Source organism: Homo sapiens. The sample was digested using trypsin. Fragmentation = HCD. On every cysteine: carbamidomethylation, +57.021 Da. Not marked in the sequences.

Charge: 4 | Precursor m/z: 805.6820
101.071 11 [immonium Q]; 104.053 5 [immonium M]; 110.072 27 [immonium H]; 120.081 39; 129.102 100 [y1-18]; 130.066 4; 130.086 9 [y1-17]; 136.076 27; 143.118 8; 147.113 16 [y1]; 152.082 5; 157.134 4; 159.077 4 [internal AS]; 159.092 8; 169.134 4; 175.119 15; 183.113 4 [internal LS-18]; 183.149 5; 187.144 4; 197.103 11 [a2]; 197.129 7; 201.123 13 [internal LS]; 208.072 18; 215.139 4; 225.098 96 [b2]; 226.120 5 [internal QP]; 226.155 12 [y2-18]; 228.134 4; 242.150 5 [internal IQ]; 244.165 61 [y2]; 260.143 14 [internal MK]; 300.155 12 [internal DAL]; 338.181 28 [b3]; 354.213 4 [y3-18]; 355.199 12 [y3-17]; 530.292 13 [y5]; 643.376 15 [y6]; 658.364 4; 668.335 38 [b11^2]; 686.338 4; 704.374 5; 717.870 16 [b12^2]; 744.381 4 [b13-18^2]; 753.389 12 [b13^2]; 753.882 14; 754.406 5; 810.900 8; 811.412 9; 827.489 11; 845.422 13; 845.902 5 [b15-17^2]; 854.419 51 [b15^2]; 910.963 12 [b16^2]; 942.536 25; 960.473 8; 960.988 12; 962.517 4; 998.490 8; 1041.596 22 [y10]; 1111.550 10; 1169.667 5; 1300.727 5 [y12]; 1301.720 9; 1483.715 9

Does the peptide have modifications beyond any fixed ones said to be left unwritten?
No reportable modification.

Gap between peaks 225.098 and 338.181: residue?
Difference 113.083, in line with leucine or isoleucine (L/I) (residue mass 113.084).

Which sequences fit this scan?
SHIQQLRVEEDVASDLVMKVDALLSAQPK
Assignment confidence: high

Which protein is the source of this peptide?
UDP-glucose:glycoprotein glucosyltransferase 1 (UGGT1, Q9NYU2), residues 931 to 959.